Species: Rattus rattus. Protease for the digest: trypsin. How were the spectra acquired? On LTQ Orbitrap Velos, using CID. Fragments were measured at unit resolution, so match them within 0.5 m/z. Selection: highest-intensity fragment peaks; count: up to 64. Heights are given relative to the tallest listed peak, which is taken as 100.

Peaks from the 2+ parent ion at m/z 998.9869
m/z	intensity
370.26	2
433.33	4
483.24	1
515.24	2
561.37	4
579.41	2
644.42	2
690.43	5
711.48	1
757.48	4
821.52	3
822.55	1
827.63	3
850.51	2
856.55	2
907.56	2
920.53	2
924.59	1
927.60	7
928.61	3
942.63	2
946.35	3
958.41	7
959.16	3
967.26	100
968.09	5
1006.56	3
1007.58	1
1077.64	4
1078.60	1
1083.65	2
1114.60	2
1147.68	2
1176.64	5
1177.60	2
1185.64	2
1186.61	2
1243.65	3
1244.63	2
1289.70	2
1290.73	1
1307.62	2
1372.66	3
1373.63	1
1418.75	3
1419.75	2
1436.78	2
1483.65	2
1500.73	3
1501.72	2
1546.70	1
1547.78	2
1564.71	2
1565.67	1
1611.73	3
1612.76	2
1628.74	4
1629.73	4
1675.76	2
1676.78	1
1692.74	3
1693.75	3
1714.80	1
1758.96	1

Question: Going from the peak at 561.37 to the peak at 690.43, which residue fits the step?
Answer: A difference of 129.06 is observed; it matches glutamate (E), residue mass 129.04.

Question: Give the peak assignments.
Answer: 821.52 -> y6, 1307.62 -> y11, 433.33 -> b1 +(itraq8)-Q, 561.37 -> b2 +Q, 690.43 -> b3 +E, 850.51 -> b4 +C(cam), 1006.56 -> b6 +GV, 1077.64 -> b7 +A, 1176.64 -> b8 +V, 1675.76 -> b12-18, 1007.58 -> b6 isotope, 1078.60 -> b7 isotope, 1177.60 -> b8 isotope

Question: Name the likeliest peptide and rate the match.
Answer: (itraq8)-QQEC(cam)GVAVLEQM(ox)ER (99%)

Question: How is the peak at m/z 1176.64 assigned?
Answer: You are looking at b8 at m/z 1176.64, which corresponds to the first 8 residues (QQECGVAV), charge 1+.

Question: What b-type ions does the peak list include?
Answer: b1, b2, b3, b4, b6, b7 and b8.

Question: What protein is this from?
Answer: Evolutionarily conserved signaling intermediate in Toll pathway, mitochondrial (Ecsit, Q5XIC2, Rattus norvegicus), residues 156 to 169.